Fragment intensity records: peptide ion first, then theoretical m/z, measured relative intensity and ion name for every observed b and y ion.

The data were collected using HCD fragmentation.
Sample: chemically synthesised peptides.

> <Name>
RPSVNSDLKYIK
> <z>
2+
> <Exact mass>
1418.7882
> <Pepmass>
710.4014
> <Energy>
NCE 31
mass,I,Annotation
147.113,28,y1
254.161,3,b2
260.197,36,y2
378.685,4,b7++
423.260,43,y3
440.262,4,b4
490.774,2,y8++
499.275,8,b9++
551.355,6,y4
554.305,3,b5
580.807,100,b10++
637.349,61,b11++
641.337,3,b6
664.439,24,y5
756.363,81,b7
869.448,70,b8
980.541,5,y8
997.543,58,b9
1160.606,23,b10
1263.694,5,y11
1273.690,9,b11

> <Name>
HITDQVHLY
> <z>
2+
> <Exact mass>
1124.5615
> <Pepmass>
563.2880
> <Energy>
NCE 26
mass,I,Annotation
251.150,44,b2
295.165,11,y2
416.209,100,b7++
432.224,15,y3
467.225,4,b4
472.751,52,b8++
595.283,4,b5
694.352,37,b6
831.411,11,b7
875.426,56,y7
988.510,15,y8

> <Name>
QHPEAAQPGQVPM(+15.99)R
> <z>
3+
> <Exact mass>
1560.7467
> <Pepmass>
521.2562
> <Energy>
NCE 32
mass,I,Annotation
175.119,7,y1
210.107,13,y3++
266.125,21,b2
282.132,6,b5++
317.651,17,b6++
381.680,6,b7++
400.708,84,y7++
419.207,79,y3
458.717,4,b9++
492.220,6,b4
518.276,31,y4
563.257,47,b5
634.294,72,b6
646.334,26,y5
703.356,36,y6
762.353,57,b7
800.408,100,y7
916.427,4,b9
1044.486,3,b10

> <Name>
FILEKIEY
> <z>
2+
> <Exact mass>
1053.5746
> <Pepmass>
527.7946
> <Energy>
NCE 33
mass,I,Annotation
182.081,28,y1
261.160,60,b2
311.124,3,y2
374.244,4,b3
397.718,3,y6++
424.208,5,y3
454.260,3,y7++
503.286,5,b4
552.303,48,y4
681.345,38,y5
744.465,8,b6
794.429,100,y6
873.508,7,b7
907.513,10,y7

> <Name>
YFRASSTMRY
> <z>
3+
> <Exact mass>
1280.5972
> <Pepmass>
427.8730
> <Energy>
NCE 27
mass,I,Annotation
182.081,27,y1
234.124,1,b3++
285.639,2,y4++
311.139,2,b2
313.158,2,b5++
338.182,4,y2
467.240,2,b3
469.223,19,y3
486.240,23,y8++
538.277,2,b4
550.769,13,b9++
559.774,100,y9++
570.270,14,y4
625.309,5,b5
657.302,10,y5
712.341,4,b6
744.334,2,y6
815.372,2,y7

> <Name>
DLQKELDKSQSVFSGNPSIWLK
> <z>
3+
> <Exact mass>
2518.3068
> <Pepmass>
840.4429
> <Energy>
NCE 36
mass,I,Annotation
147.113,50,y1
229.118,64,b2
260.197,50,y2
357.177,38,b3
372.226,6,y6++
429.248,8,y7++
446.276,100,y3
485.272,14,b4
529.280,10,b9++
559.360,18,y4
593.309,10,b10++
614.314,48,b5
636.825,12,b11++
646.392,6,y5
686.359,8,b12++
727.398,28,b6
743.445,74,y6
759.894,4,b13++
803.410,6,b14++
839.452,4,y15++
842.425,34,b7
857.488,12,y7
888.942,20,b16++
896.965,4,y16++
914.509,38,y8
953.507,6,y17++
970.520,8,b8
1001.541,54,y9
1018.028,6,y18++
1057.552,6,b9
1082.076,8,y19++
1148.610,58,y10
1185.611,6,b10
1247.678,10,y11
1334.710,10,y12

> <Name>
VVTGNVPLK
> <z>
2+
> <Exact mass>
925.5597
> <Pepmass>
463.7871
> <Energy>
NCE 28
mass,I,Annotation
147.113,3,y1
199.144,27,b2
300.192,2,b3
357.250,38,y3
364.719,3,y7++
414.253,1,y8++
456.318,2,y4
570.361,2,y5
627.382,13,y6
728.430,100,y7
827.499,10,y8

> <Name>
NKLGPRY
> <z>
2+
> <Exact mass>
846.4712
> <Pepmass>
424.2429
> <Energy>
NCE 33
mass,I,Annotation
182.081,15,y1
243.145,11,b2
356.229,9,b3
367.221,8,y6++
435.235,8,y3
492.257,85,y4
605.341,100,y5